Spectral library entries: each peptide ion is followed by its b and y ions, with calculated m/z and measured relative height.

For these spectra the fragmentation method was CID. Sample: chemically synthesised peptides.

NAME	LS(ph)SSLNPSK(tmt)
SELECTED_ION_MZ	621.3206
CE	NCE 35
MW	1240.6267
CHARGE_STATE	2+
    376.276 [170] = y1
    455.154 [10] = b4
    463.308 [40] = y2
    481.279 [30] = y7^2
    560.361 [999] = y3
    564.779 [50] = y8^2
    568.238 [60] = b5
    674.403 [300] = y4
    682.281 [190] = b6
    787.488 [40] = y5
    866.366 [10] = b8
    874.520 [20] = y6
    961.552 [10] = y7

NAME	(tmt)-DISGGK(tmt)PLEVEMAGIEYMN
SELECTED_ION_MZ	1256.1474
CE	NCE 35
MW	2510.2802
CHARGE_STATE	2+
    458.281 [20] = b2
    545.313 [20] = b3
    602.335 [20] = b4
    659.356 [20] = b5
    669.291 [10] = y5
    678.400 [80] = b9^2
    727.935 [130] = b10^2
    792.456 [240] = b11^2
    797.350 [20] = y7
    857.976 [250] = b12^2
    893.495 [400] = b13^2
    922.005 [619] = b14^2
    928.390 [20] = y8
    955.484 [10] = y15^2
    978.547 [490] = b15^2
    1016.614 [300] = b6
    1043.069 [999] = b16^2
    1057.433 [20] = y9
    1113.667 [40] = b7
    1124.600 [769] = b17^2
    1156.501 [10] = y10
    1190.121 [430] = b18^2
    1226.751 [80] = b8
    1355.793 [130] = b9
    1454.862 [100] = b10
    1495.681 [40] = y13
    1583.905 [90] = b11
    1714.945 [80] = b12
    1785.982 [60] = b13
    1843.004 [10] = b14
    1956.088 [10] = b15
    1966.982 [20] = y16

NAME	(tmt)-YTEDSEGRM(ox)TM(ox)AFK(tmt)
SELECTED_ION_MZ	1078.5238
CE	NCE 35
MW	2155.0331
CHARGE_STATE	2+
    376.276 [143] = y1
    623.324 [143] = b3
    709.852 [428] = y10^2
    738.351 [999] = b4
    767.366 [143] = y11^2
    954.425 [285] = b6
    1202.622 [143] = y8
    1418.697 [428] = y10

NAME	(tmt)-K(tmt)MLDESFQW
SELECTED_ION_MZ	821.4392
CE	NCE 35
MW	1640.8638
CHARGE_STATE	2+
    333.156 [10] = y2
    473.793 [270] = b4^2
    538.315 [100] = b5^2
    567.256 [10] = y4
    581.831 [100] = b6^2
    587.428 [40] = b1
    655.365 [140] = b7^2
    696.299 [10] = y5
    718.469 [60] = b2
    719.394 [999] = b8^2
    831.553 [20] = b3
    946.580 [90] = b4
    1075.622 [30] = b5
    1162.654 [40] = b6
    1309.723 [80] = b7
    1437.781 [10] = b8

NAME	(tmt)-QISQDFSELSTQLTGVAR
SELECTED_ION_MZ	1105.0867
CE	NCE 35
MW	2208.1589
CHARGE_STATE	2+
    358.229 [270] = b1
    471.313 [330] = b2
    503.294 [60] = y5
    558.345 [110] = b3
    587.825 [10] = y11^2
    616.378 [60] = y6
    631.341 [20] = y12^2
    686.403 [120] = b4
    744.436 [70] = y7
    762.389 [30] = y14^2
    801.430 [999] = b5
    845.484 [150] = y8
    869.934 [50] = y16^2
    926.476 [10] = y17^2
    932.516 [390] = y9
    948.499 [160] = b6
    1035.531 [230] = b7
    1045.600 [260] = y10
    1164.573 [230] = b8
    1174.643 [110] = y11
    1261.675 [410] = y12
    1277.657 [280] = b9
    1364.690 [90] = b10
    1408.743 [729] = y13
    1465.737 [10] = b11
    1523.770 [140] = y14
    1593.796 [60] = b12
    1651.829 [40] = y15
    1706.880 [70] = b13
    1738.861 [410] = y16
    1807.927 [40] = b14
    1851.945 [230] = y17
    1864.949 [20] = b15
    1964.017 [30] = b16

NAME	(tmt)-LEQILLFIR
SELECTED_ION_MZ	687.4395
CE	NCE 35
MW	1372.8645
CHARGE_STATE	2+
    288.203 [60] = y2
    331.223 [10] = y5^2
    343.254 [460] = b1
    435.271 [190] = y3
    451.795 [10] = y7^2
    472.297 [739] = b2
    516.316 [40] = y8^2
    548.355 [200] = y4
    600.355 [549] = b3
    661.440 [370] = y5
    713.440 [719] = b4
    774.524 [210] = y6
    826.524 [939] = b5
    902.582 [739] = y7
    939.608 [999] = b6
    1031.625 [859] = y8
    1086.676 [649] = b7
    1199.760 [410] = b8

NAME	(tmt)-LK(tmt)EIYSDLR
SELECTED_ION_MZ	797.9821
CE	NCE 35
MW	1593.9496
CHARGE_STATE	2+
    288.203 [579] = y2
    343.254 [10] = b1
    471.823 [20] = b4^2
    490.262 [10] = y4
    553.355 [20] = b5^2
    626.859 [20] = y8^2
    653.325 [20] = y5
    654.384 [140] = b7^2
    700.512 [40] = b2
    710.926 [70] = b8^2
    766.409 [180] = y6
    829.555 [80] = b3
    895.452 [10] = y7
    942.639 [30] = b4
    1105.702 [20] = b5
    1192.734 [10] = b6
    1252.710 [30] = y8
    1307.761 [999] = b7
    1420.845 [70] = b8

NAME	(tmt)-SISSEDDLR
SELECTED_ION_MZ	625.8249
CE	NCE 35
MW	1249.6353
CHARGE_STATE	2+
    288.203 [599] = y2
    317.202 [20] = b1
    403.230 [70] = y3
    430.286 [30] = b2
    517.318 [20] = b3
    518.257 [30] = y4
    604.350 [20] = b4
    733.393 [60] = b5
    821.364 [30] = y7
    848.420 [170] = b6
    934.448 [20] = y8
    963.447 [999] = b7
    1076.531 [30] = b8

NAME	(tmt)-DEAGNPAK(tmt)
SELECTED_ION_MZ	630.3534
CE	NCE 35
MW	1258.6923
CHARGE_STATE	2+
    345.197 [518] = b1
    376.276 [407] = y1
    447.313 [111] = y2
    474.240 [370] = b2
    544.366 [999] = y3
    545.277 [555] = b3
    602.298 [296] = b4
    658.409 [148] = y4
    715.430 [296] = y5
    716.341 [777] = b5
    786.467 [407] = y6
    813.394 [111] = b6
    884.431 [222] = b7
    915.510 [370] = y7

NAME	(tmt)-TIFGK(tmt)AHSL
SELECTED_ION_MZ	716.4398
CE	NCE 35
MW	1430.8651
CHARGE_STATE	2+
    331.218 [140] = b1
    356.193 [40] = y3
    427.230 [30] = y4
    444.302 [160] = b2
    494.793 [20] = y7^2
    503.328 [80] = b5^2
    538.847 [140] = b6^2
    551.335 [30] = y8^2
    591.370 [140] = b3
    607.377 [999] = b7^2
    648.392 [40] = b4
    650.893 [619] = b8^2
    784.488 [40] = y5
    841.509 [210] = y6
    988.578 [280] = y7
    1005.650 [70] = b5
    1076.687 [90] = b6
    1101.662 [140] = y8

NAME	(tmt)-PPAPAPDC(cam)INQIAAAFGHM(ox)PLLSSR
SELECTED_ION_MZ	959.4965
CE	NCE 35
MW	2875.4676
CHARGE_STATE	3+
    349.183 [53] = y3
    478.753 [53] = y8^2
    495.313 [526] = b3
    575.351 [105] = y5
    580.798 [53] = y10^2
    616.316 [105] = y11^2
    651.835 [105] = y12^2
    663.403 [999] = b5
    672.404 [842] = y6
    687.353 [316] = y13^2
    743.895 [210] = y14^2
    760.456 [105] = b6
    807.925 [105] = y15^2
    819.439 [316] = y7
    864.946 [210] = y16^2
    875.482 [421] = b7
    921.488 [210] = y17^2
    1001.503 [158] = y18^2
    1013.520 [421] = y9
    1029.525 [473] = b18^2
    1035.513 [263] = b8
    1059.017 [105] = y19^2
    1103.043 [736] = b19^2
    1107.543 [158] = y20^2
    1143.062 [53] = y21^2
    1148.597 [473] = b9
    1151.569 [53] = b20^2
    1160.588 [421] = y10
    1191.588 [210] = y22^2
    1208.111 [105] = b21^2
    1227.107 [53] = y23^2
    1231.625 [368] = y11
    1262.640 [210] = b10
    1264.653 [316] = b22^2
    1275.633 [158] = y24^2
    1302.662 [316] = y12
    1351.685 [105] = b24^2
    1373.699 [316] = y13
    1390.699 [105] = b11
    1486.783 [53] = y14
    1503.783 [105] = b12
    1574.820 [105] = b13
    1645.857 [105] = b14
    1716.894 [105] = b15
    1920.984 [53] = b17

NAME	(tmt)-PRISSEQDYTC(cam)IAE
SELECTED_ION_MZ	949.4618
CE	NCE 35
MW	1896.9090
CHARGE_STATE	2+
    483.324 [28] = b2
    492.212 [55] = y4
    514.290 [28] = b7^2
    571.804 [999] = b8^2
    596.408 [55] = b3
    653.335 [278] = b9^2
    683.440 [111] = b4
    703.859 [139] = b10^2
    756.323 [83] = y6
    770.472 [833] = b5
    786.354 [111] = y13^2
    871.350 [55] = y7
    875.935 [111] = b13^2
    899.515 [222] = b6
    999.409 [28] = y8
    1027.573 [111] = b7
    1142.600 [500] = b8
    1305.664 [139] = b9
    1406.711 [83] = b10

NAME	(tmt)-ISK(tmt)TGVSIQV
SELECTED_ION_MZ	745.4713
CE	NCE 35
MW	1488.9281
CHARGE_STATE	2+
    246.145 [10] = y2
    343.254 [250] = b1
    430.286 [20] = b2
    473.310 [120] = b5^2
    522.845 [340] = b6^2
    566.361 [809] = b7^2
    622.903 [649] = b8^2
    686.932 [999] = b9^2
    703.398 [10] = y7
    787.544 [40] = b3
    888.592 [30] = b4
    945.613 [30] = b5
    1044.682 [90] = b6
    1060.656 [30] = y8
    1131.714 [70] = b7
    1147.688 [130] = y9
    1244.798 [80] = b8